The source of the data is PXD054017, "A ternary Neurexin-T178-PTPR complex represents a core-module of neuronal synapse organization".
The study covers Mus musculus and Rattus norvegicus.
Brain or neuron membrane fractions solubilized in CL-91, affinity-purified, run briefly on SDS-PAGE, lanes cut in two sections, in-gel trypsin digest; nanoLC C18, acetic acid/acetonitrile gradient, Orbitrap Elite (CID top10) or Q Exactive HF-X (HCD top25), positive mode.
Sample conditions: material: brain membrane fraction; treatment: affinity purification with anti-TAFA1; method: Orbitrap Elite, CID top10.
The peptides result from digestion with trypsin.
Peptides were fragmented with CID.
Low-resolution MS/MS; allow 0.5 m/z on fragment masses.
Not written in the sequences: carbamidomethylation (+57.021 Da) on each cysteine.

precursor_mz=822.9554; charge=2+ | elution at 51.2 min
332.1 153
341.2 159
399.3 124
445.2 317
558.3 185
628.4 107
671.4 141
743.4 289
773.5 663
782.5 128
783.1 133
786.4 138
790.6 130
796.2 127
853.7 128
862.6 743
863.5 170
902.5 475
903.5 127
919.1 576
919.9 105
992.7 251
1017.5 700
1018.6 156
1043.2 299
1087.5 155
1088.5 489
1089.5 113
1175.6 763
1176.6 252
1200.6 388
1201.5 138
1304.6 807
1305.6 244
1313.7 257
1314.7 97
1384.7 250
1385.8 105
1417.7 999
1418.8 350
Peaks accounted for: 1417.7 [y13]; 1304.6 [y12]; 1175.6 [y11]; 1017.5 [y9]; 773.5 [y14^2]; 1088.5 [y10]; 902.5 [y8]; 1200.6 [b11]; 1418.8 [y13 13C]; 445.2 [y4]; 743.4 [b7]; 1313.7 [b12]; 1176.6 [y11 13C]; 1384.7 [b13]; 1305.6 [y12 13C]; 558.3 [y5]; 341.2 [b3]; 1018.6 [y9 13C]; 1087.5 [b10]; 332.1 [y3]; 671.4 [y6]; 786.4 [a8]; 1201.5 [b11 13C]; 903.5 [y8 13C]; 1089.5 [y10 13C]; 628.4 [b6]; 1385.8 [b13 13C]; 1314.7 [b12 13C]
Assignment: VKIESADACLILANK
Confidence: 0.99
Alternative assignments: none close
Measured neutral mass: 1643.896 Da
Order taken from the database: A8-C9, N14-K15